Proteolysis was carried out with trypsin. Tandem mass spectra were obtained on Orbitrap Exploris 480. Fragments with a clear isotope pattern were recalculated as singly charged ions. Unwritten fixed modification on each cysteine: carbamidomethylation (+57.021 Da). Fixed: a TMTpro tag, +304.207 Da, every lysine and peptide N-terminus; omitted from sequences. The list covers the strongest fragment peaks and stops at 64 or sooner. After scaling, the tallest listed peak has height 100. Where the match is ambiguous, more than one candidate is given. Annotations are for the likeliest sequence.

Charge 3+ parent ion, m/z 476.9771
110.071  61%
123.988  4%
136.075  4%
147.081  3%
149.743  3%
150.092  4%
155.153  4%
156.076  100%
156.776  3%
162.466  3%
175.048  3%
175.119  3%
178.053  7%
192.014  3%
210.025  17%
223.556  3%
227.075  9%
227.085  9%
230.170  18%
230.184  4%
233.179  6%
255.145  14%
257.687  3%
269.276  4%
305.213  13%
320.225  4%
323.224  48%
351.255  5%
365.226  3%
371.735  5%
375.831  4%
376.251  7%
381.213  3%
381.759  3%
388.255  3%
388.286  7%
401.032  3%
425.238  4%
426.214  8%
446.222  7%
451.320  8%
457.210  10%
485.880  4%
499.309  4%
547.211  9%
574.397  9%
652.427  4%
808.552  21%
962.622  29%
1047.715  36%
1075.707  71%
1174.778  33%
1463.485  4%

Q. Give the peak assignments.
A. 156.076 y1 | 1075.707 b5 | 110.071 immonium H | 1047.715 a5 | 1174.778 b6 | 962.622 b4 | 808.552 b2 | 255.145 y2 | 305.213 cleaved tag | 376.251 b1

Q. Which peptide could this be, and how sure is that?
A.
1. AKPGLVVH | high, 99%

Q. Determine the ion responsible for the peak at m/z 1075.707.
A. m/z: 1075.707 | Ion: b5 | Description: the first 5 residues (AKPGL), charge 1+